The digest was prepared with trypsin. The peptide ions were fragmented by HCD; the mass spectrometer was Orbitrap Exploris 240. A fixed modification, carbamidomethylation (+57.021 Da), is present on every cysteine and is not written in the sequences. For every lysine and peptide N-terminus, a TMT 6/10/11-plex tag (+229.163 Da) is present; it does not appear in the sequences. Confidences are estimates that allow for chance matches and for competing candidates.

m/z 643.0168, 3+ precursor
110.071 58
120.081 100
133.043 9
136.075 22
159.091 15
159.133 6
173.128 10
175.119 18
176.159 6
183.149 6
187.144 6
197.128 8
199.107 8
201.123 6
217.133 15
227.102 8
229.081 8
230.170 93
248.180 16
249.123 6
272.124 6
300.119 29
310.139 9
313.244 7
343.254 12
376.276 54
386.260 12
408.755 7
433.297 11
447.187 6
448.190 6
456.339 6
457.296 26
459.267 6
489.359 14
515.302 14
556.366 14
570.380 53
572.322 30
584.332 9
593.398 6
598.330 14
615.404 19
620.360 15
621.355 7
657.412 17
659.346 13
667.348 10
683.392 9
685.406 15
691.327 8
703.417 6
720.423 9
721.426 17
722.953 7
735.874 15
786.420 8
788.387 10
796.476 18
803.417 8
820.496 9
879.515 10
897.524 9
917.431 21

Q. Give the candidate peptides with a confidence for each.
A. GVALPETIEEAENLGR [firm]

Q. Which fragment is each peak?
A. 175.119 [y1] | 230.170 [cleaved tag] | 386.260 [b2] | 457.296 [b3] | 459.267 [y4] | 570.380 [b4] | 659.346 [y6] | 735.874 [y13^2] | 788.387 [y7] | 796.476 [b6] | 879.515 [b7-H2O] | 897.524 [b7] | 917.431 [y8]

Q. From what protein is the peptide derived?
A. Solute carrier family 22 member 1 (Slc22a1, O08966), residues 519 to 534.